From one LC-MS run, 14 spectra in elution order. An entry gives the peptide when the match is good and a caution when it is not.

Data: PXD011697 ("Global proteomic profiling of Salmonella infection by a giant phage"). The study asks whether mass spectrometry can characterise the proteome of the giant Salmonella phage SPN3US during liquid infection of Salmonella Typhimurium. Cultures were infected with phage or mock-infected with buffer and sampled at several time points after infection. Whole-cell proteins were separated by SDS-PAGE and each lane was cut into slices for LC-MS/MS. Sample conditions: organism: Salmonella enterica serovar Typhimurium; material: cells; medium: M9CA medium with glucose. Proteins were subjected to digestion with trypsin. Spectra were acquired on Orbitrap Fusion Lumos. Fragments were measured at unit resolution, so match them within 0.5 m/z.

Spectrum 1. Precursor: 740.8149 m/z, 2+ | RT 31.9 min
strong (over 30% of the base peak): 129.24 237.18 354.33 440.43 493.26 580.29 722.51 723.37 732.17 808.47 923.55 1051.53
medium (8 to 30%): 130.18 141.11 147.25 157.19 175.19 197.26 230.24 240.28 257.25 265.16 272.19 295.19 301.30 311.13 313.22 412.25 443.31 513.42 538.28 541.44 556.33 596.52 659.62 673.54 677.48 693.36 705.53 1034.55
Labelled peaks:
147.25,y1 +K
493.26,y4 +GC(+57.02)E
580.29,y5 +S
693.36,y6 +L
808.47,y7 +N(+0.98)
923.55,y8 +D
1051.53,y9 +Q
157.19,b2 +VG
272.19,b3 +D
1034.55,y9-NH3
596.52,y11-H2O²⁺
311.13,b4-H2O
412.25,b5-H2O
541.44,b6-NH3
129.24,a2
301.30,a4
732.17,prec-H2O²⁺
Ranked matches: {"VGDGTQDN(+0.98)LSGC(+57.02)EK": 0.98}
Share of listed intensity explained: 49%
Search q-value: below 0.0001
Residues the ladder does not order: V1-G2, G4-T5, G11-E13

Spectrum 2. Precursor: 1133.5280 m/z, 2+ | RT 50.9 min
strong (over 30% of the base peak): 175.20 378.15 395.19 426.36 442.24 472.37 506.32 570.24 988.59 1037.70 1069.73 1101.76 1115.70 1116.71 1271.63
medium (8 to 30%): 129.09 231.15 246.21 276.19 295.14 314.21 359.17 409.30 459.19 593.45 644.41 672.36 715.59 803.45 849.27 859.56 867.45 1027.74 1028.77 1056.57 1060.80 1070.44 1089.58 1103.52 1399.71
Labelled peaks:
175.20,y1 +R
246.21,y2 +A
359.17,y3 +I
472.37,y4 +I
644.41,y6 +GD
715.59,y7 +A
859.56,y9 +GS
988.59,y10 +E
1103.52,y11 +D
1271.63,y13 +PA
1399.71,y14 +K
295.14,b2 +M(+31.99)M
442.24,b3 +M(+15.99)
570.24,b4 +Q
867.45,b7 +PSI
849.27,y17²⁺ or b7-H2O
Ranked matches: {"M(+31.99)MM(+15.99)QPSIKPADEGSAGDIIAR": 0.50, "MM(+31.99)M(+15.99)QPSIKPADEGSAGDIIAR": 0.35, "anything else": 0.15}
Same sequence; the site is what is uncertain.

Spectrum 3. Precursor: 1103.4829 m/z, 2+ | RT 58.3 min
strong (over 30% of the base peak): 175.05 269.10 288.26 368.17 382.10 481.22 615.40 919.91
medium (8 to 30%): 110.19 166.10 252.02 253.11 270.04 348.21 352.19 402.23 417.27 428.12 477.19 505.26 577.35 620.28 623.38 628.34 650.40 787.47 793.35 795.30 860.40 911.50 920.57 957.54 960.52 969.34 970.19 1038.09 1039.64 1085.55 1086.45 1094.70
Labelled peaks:
175.05,y1 +R
288.26,y2 +I
417.27,y3 +E
615.40,y5 +VV
787.47,y7 +GD
957.54,y9 +GI
919.91,y16²⁺
1038.09,y18²⁺ +HV
269.10,b2 +MH
368.17,b3 +V
505.26,b4 +H
620.28,b5 +D
477.19,a4
960.52,b8 or y17-H2O²⁺
1094.70,prec-H2O²⁺
110.19,imm(H)
Ranked matches: {"MHVHDENN(-17.03)EC(+57.02)GIGDVVEIR": 0.35, "MHVHDEN(-17.03)NEC(+57.02)GIGDVVEIR": 0.35, "anything else": 0.30}
Same sequence; the site is what is uncertain.

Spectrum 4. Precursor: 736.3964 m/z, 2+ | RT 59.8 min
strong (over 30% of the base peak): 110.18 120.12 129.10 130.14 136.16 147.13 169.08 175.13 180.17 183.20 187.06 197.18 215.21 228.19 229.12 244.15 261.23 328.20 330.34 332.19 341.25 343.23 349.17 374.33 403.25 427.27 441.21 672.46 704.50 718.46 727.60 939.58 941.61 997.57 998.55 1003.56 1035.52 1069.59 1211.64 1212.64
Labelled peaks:
175.13,y1 +R
997.57,y9
261.23,b2 +IM(+15.99)
332.19,b3 +A
403.25,b4 +A
441.21,y3-H2O
110.18,imm(H)
120.12,imm(F)
Ranked matches: {"IM(+15.99)AAAGPLAVTFHR with an M+1 precursor": 0.50, "AQQIQTALGTQAGGK": 0.25, "anything else": 0.25}
Different peptides fit this precursor.

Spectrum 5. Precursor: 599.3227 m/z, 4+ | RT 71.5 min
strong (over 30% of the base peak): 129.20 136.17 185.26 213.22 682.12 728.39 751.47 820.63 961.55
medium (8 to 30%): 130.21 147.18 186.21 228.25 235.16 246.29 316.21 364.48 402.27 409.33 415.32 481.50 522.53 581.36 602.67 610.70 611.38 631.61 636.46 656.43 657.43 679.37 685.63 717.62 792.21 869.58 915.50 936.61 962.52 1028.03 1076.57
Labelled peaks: no ion series assigned
Ranked matches: no reliable match

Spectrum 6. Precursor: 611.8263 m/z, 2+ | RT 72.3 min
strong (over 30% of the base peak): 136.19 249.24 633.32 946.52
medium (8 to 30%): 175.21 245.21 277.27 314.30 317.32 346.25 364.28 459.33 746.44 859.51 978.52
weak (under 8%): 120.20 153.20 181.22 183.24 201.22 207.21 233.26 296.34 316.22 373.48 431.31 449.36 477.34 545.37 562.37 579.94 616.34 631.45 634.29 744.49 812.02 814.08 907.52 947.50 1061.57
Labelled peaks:
175.21,y1 +R
633.32,y5
317.32,y5²⁺
746.44,y6 +L
859.51,y7 +L
946.52,y8 +S
277.27,b2 +YL
364.28,b3 +S
477.34,b4 +L
616.34,y5-NH3
346.25,b3-H2O
459.33,b4-H2O
249.24,a2
449.36,a4
562.37,a5
634.29,y5+i
947.50,y8+i
Ranked matches: {"YLSLLPYTD(-18.01)R": 0.55, "YLSLLPYT(-18.01)DR": 0.35}
Same sequence; the site is what is uncertain.

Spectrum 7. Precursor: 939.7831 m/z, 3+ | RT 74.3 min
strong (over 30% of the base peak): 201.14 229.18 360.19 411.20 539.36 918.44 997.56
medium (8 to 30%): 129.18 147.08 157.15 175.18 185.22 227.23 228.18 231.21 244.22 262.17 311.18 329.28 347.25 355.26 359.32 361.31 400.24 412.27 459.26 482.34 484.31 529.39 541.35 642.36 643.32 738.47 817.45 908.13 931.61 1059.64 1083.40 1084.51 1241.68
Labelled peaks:
147.08,y1 +K
347.25,y3 +AE
484.31,y4 +H
541.35,y5 +G
642.36,y6 +T
918.44,y8 +EM(+15.99)
931.61,y17²⁺
229.18,b2 +VE
360.19,b3 +M
459.26,b4 +V
400.24,b7²⁺ +QIV
129.18,y1-H2O
329.28,y3-H2O
201.14,a2
361.31,b3+i
Ranked matches: {"VEMVQIVRPEDSMAALEEM(+15.99)TGHAEK with an M+1 precursor": 0.60, "VEMVQIVRPEDSM(+15.99)AALEEMTGHAEK with an M+1 precursor": 0.30}
Same sequence; the site is what is uncertain.

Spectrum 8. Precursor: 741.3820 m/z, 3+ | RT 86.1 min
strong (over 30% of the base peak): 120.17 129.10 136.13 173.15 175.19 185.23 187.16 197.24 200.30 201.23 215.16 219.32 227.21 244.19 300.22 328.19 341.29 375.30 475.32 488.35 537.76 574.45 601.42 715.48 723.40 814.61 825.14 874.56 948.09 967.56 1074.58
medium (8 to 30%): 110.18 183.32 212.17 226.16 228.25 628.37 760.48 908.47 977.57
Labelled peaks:
175.19,y1 +R
375.30,y3 +VT
488.35,y4 +I
601.42,y5 +L
715.48,y6 +N
814.61,y7 +V
977.57,y8 +Y
1074.58,y9 +P
537.76,y9²⁺
760.48,y13²⁺
825.14,y14²⁺ +E
874.56,y15²⁺ +V
948.09,y16²⁺ +F
215.16,b2 +(+42.01)-DG
328.19,b3 +I
475.32,b4 +F
187.16,a2
300.22,a3
120.17,imm(F)
136.13,imm(Y)
Ranked matches: {"(+42.01)-DGIFVEDKDSPYVNLIVTR": 0.85, "anything else": 0.15}
Share of listed intensity explained: 61%
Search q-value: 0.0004
Residues the ladder does not order: D1-G2, D7-S10, V17-T18

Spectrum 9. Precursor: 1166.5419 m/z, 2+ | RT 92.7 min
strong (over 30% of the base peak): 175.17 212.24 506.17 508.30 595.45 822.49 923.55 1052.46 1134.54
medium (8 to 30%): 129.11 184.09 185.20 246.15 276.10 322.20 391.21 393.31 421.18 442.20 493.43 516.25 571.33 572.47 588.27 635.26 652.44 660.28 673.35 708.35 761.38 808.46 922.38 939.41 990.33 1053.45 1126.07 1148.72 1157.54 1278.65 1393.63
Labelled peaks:
175.17,y1 +R
322.20,y2 +F
421.18,y3 +V
508.30,y4 +S
595.45,y5 +S
708.35,y6 +L
822.49,y7 +N
923.55,y8 +T
1052.46,y9 +E
1278.65,y11 +II
1393.63,y12 +D
276.10,b2 +M(+15.99)K
391.21,b3 +D
506.17,b4 +D
635.26,b5 +E
1053.45,y9+i
Ranked matches: {"M(+15.99)KDDEWDDIIETNLSSVFR with an M+3 precursor": 0.99}
Share of listed intensity explained: 55%
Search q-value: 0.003
Residues the ladder does not order: M1-K2, W6-D7

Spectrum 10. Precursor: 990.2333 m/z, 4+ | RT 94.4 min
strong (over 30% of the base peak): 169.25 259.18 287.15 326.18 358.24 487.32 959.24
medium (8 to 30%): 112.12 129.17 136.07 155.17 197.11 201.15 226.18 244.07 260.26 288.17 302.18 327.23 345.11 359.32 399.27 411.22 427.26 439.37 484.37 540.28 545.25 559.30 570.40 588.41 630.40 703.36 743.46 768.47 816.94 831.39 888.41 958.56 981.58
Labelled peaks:
260.26,y2 +LK
559.30,y5 +GQN
630.40,y6 +A
743.46,y7 +L
959.24,y26³⁺
287.15,b2 +(+26.02)-FL
358.24,b3 +A
487.32,b4 +E
588.41,b5 +T
703.36,b6 +D
831.39,b7 +Q
888.41,b8 +G
129.17,y1-H2O
570.40,b5-H2O
259.18,a2
359.32,b3+i
Ranked matches: {"(+26.02)-FLAETDQGPVPVEITEVEDDHVVVDGNHM(+15.99)LAGQNLK": 0.40, "anything else": 0.60}

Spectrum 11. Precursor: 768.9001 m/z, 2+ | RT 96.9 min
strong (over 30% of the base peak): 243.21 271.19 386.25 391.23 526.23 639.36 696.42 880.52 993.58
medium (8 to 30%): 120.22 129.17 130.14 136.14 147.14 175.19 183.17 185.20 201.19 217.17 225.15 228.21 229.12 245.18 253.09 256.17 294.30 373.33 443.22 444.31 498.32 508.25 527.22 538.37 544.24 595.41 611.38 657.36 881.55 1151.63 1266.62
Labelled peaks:
147.14,y1 +K
294.30,y2 +F
391.23,y3 +P
538.37,y4 +F
595.41,y5 +G
696.42,y6 +T
880.52,y8 +LA
993.58,y9 +I
1151.63,y11 +GT
1266.62,y12 +D
271.19,b2 +(+42.01)-DL
386.25,b3 +D
443.22,b4 +G
544.24,b5 +T
657.36,b6 +I
129.17,y1-H2O
373.33,y3-H2O
253.09,b2-H2O
526.23,b5-H2O
639.36,b6-H2O
243.21,a2
130.14,a1 or y1-NH3
120.22,imm(F)
527.22,b5-H2O+i
881.55,y8+i
Ranked matches: {"(+42.01)-DLDGTILATGFPFK": 0.70, "(+42.01)-DLDGTIIATGFPFK": 0.15, "anything else": 0.15}
Leucine and isoleucine cannot be told apart here.

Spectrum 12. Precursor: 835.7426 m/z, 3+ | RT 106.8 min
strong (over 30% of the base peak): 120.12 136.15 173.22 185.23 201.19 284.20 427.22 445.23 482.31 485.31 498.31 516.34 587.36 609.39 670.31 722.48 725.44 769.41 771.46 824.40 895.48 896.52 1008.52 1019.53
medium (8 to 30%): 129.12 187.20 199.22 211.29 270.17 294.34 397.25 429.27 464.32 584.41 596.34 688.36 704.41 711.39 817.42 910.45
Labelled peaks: no ion series assigned
Ranked matches: no reliable match

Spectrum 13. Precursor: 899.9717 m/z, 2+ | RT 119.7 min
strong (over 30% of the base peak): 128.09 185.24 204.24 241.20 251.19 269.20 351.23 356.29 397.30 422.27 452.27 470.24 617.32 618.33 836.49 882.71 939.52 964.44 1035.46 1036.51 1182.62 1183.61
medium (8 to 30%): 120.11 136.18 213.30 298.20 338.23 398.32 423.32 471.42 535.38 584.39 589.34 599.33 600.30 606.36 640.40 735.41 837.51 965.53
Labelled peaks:
204.24,y2 +GK
351.23,y3 +F
422.27,y4 +A
535.38,y5 +L
606.36,y6 +A
735.41,y7 +E
836.49,y8 +T
964.44,y9 +Q
1035.46,y10 +A
1182.62,y11 +F
269.20,b2 +(+42.01)-LL
356.29,b3 +S
470.24,b4 +N
617.32,b5 +F
251.19,b2-H2O
338.23,b3-H2O
452.27,b4-H2O
599.33,b5-H2O
128.09,a1
241.20,a2
589.34,a5 or y6-NH3
120.11,imm(F)
423.32,y4+i
837.51,y8+i
965.53,y9+i
Ranked matches: {"(+42.01)-LLSNFFAQTEALAFGK": 0.90}
Share of listed intensity explained: 66%
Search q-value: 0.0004
Residues the ladder does not order: L1-L2, G15-K16

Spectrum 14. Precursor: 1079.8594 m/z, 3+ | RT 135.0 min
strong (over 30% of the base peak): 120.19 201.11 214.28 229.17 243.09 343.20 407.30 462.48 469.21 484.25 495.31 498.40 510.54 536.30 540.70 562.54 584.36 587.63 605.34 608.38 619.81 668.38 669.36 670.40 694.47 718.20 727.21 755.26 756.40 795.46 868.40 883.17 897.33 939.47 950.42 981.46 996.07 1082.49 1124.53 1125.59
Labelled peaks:
407.30,y3 +M(+15.99)LK
536.30,y4 +E
694.47,y6 +SA
795.46,y7 +T
981.46,y9 +GE
1082.49,y10 +T
950.42,y18²⁺
214.28,b3 +AAA
495.31,b6 +GSH
608.38,b7 +I
1124.53,b12
669.36,b14²⁺ +NV
727.21,b15²⁺ +D
897.33,b18²⁺ +LNL
120.19,imm(F)
Ranked matches: {"AAAGSHIMLGSQNVDLNLSGAFTGETSAEM(+15.99)LK with an M+1 precursor": 0.98}
Share of listed intensity explained: 39%
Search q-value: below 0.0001
Residues the ladder does not order: G4-H6, M8-Q12, N13-V14, L16-L18, S19-F22, G24-E25, S27-A28, M30-K32